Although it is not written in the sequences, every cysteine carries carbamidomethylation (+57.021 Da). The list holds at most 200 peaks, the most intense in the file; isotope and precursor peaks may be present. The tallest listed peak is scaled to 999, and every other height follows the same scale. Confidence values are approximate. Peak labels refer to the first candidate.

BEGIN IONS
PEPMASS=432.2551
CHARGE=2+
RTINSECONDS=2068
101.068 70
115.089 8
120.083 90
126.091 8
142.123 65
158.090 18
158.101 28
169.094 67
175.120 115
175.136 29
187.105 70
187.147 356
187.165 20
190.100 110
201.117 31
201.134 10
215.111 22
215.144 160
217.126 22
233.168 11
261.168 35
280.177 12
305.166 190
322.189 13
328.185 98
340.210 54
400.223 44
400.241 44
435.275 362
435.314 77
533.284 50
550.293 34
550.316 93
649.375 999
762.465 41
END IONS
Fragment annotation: y5 at 649.38, y3 at 435.28, a2 at 187.15, y2-17 at 305.17, b2 at 215.14, y1 at 175.12, internal LVD at 328.19, immonium F at 120.08, y4-17 at 533.28, y6 at 762.47, y4 at 550.29, y1-17 at 158.09, y2 at 322.19
Assignment: TLVDLFR
P(correct): 99%
PTMs: none
Molecular formula: C40H66N10O11
Mass error: +5.1 ppm
Share of listed intensity explained: 73%
Bonds covered: 6 of 6
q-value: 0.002
Residues whose order the peaks leave open: none

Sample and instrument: The sample originates from Aspergillus niger CBS 513.88. Shake-flask fermentation supernatants (2, 4, 6 days) centrifuged, 0.22 µm filtered; proteins separated by SDS-PAGE and in-gel trypsin digested; Eksigent nanoLC with TripleTOF 5600, information-dependent acquisition, label-free. The digest was prepared with trypsin. Instrument: TripleTOF 5600.